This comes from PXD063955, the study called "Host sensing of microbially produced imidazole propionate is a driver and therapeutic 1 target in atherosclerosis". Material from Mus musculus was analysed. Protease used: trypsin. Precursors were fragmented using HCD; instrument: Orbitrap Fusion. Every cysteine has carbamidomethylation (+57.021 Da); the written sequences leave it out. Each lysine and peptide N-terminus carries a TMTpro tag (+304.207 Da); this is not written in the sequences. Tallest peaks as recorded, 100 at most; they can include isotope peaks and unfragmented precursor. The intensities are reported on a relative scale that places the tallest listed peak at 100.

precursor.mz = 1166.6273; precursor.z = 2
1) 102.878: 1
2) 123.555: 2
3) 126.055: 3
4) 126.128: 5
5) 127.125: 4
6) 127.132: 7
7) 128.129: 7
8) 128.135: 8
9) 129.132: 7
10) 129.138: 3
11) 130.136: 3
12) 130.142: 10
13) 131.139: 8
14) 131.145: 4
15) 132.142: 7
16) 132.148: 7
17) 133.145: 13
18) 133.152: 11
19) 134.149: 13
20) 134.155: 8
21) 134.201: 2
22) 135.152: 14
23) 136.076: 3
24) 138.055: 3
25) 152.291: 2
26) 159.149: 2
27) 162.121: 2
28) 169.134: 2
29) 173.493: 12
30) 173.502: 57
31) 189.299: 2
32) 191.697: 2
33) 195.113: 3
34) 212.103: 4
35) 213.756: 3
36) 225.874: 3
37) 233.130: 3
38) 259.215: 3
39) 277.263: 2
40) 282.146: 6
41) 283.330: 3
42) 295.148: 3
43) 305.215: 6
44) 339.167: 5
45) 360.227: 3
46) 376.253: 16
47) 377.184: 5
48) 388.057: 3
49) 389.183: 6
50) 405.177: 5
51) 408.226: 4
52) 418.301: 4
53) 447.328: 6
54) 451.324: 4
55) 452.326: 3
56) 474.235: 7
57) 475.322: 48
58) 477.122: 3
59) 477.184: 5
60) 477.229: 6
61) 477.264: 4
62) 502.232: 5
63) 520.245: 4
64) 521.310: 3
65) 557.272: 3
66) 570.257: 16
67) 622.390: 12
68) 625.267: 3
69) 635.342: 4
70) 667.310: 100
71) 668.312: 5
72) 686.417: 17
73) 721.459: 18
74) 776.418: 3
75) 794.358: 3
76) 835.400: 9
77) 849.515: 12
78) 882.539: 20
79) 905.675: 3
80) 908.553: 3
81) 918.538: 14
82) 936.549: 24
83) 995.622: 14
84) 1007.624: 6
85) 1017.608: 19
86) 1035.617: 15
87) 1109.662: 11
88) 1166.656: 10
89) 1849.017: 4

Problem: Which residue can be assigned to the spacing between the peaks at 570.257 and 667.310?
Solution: Measured gap 97.053 versus residue mass 97.053: a match to proline (P).

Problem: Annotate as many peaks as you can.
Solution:
570.257 y5
667.310 y6 +P
835.400 y8 +PA
376.253 b1 +A
475.322 b2 +V
686.417 b4 +PN
882.539 b6 +PV
995.622 b7 +I
1109.662 b8 +N
447.328 a2
195.113 internal PP
212.103 internal PN
282.146 internal PPS
339.167 internal PPSG
389.183 internal PYQ
405.177 internal PSGY
408.226 internal VPNP
502.232 internal PPSGY
521.310 internal PNPVI
557.272 internal PYQPA
136.076 imm Y
305.215 cleaved tag
126.128 reporter ion
127.125 reporter ion
127.132 reporter ion
128.129 reporter ion
128.135 reporter ion
129.132 reporter ion
129.138 reporter ion
130.136 reporter ion
130.142 reporter ion
131.139 reporter ion
131.145 reporter ion
132.142 reporter ion
132.148 reporter ion
133.145 reporter ion
133.152 reporter ion
134.149 reporter ion
134.155 reporter ion
135.152 reporter ion
668.312 y6 isotope

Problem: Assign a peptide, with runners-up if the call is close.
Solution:
1. AVPNPVINPYQPAPPSGYF, 0.90

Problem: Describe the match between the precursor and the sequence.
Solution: From the calculated m/z, 1166.6185, an error of +7.6 ppm follows.

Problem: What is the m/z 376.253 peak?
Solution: That's b1 at m/z 376.253, in other words the first residue (A), charge 1+.

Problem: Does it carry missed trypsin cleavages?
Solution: Zero missed sites.